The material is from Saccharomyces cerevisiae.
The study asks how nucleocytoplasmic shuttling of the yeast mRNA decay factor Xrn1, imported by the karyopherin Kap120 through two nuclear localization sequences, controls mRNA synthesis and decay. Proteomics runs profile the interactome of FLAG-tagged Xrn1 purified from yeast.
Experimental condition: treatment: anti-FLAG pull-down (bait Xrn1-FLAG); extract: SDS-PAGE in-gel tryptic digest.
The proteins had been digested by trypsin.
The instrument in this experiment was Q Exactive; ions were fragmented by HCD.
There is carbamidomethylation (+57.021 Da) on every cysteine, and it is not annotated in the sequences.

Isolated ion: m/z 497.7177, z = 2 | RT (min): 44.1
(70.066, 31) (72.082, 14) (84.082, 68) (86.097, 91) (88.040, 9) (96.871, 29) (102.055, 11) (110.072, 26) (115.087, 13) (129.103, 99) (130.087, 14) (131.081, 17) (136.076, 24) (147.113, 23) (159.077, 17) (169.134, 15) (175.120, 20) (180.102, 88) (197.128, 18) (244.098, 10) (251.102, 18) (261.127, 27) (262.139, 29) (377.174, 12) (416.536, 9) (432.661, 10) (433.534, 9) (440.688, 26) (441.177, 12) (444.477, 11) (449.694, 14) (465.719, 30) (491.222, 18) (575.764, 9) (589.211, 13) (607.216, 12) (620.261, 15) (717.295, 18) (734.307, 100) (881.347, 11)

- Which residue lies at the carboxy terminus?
  Arginine (R).

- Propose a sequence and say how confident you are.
  LM(ox)NENSDR
How sure: 99%

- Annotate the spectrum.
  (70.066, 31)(?) (72.082, 14)(?) (84.082, 68)(?) (86.097, 91)(immonium L/I) (88.040, 9)(immonium D) (96.871, 29)(?) (102.055, 11)(immonium E) (110.072, 26)(?) (115.087, 13)(?) (129.103, 99)(?) (130.087, 14)(?) (131.081, 17)(?) (136.076, 24)(?) (147.113, 23)(?) (159.077, 17)(?) (169.134, 15)(?) (175.120, 20)(y1) (180.102, 88)(?) (197.128, 18)(b2-CH4SO) (244.098, 10)(?) (251.102, 18)(?) (261.127, 27)(b2) (262.139, 29)(?) (377.174, 12)(y3) (416.536, 9)(?) (432.661, 10)(y7-NH3++) (433.534, 9)(?) (440.688, 26)(?) (441.177, 12)(y7++) (444.477, 11)(?) (449.694, 14)(?) (465.719, 30)(precursor-CH4SO++) (491.222, 18)(y4) (575.764, 9)(?) (589.211, 13)(?) (607.216, 12)(?) (620.261, 15)(y5) (717.295, 18)(?) (734.307, 100)(y6) (881.347, 11)(y7)